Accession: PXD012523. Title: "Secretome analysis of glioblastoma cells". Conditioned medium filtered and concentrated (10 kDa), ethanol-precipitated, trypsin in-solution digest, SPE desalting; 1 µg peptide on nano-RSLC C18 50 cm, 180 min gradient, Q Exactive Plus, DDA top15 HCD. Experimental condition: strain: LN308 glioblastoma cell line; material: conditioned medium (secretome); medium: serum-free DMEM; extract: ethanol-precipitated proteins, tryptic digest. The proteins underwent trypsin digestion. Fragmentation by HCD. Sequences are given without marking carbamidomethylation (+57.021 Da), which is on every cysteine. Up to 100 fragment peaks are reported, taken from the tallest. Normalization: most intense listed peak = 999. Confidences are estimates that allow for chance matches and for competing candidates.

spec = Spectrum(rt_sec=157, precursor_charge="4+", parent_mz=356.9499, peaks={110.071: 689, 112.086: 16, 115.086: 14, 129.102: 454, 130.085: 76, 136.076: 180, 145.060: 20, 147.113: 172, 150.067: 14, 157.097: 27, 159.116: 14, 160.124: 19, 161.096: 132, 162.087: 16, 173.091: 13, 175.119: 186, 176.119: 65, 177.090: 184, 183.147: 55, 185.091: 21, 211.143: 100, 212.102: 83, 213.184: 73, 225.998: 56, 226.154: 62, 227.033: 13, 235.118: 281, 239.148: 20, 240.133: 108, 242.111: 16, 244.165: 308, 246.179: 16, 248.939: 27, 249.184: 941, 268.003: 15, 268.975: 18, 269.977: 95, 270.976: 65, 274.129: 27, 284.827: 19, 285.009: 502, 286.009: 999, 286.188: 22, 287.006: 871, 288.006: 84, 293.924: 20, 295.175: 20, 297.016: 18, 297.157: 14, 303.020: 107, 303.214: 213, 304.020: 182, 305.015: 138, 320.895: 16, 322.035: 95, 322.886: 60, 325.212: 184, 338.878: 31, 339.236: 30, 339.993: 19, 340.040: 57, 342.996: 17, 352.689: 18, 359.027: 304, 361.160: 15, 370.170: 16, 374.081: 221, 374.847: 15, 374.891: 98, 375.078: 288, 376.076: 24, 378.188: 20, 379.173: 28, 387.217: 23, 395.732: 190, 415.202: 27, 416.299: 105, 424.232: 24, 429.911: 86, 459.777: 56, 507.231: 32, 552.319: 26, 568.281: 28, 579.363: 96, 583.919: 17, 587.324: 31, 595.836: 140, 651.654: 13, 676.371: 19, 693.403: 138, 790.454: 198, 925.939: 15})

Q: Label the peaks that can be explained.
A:
immonium H: 110.071
b2: 235.118
y2: 303.214
y6: 790.454
y6(2+): 395.732
y1: 175.119
immonium Y: 136.076
y10(2+): 595.836
y5: 693.403
y3: 416.299
y4: 579.363
y11(3+): 429.911
y7(2+): 459.777
b5: 507.231
y10-NH3(2+): 587.324
b4: 379.173
b8-NH3(2+): 415.202
y9(2+): 552.319
y6-NH3(2+): 387.217
y2-NH3: 286.188
y5-NH3: 676.371
parent-NH3(4+): 352.689
immonium R-NH3: 112.086
int(PSGQ): 370.170
b4-H2O: 361.160

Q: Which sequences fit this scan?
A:
* HPSGQKPNYIKR (confidence 0.99)

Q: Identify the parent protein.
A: Protein SEC13 homolog (SEC13, P55735), residues 170 to 181.

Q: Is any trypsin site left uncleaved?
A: The enzyme failed to cut after K11, giving a count of 1.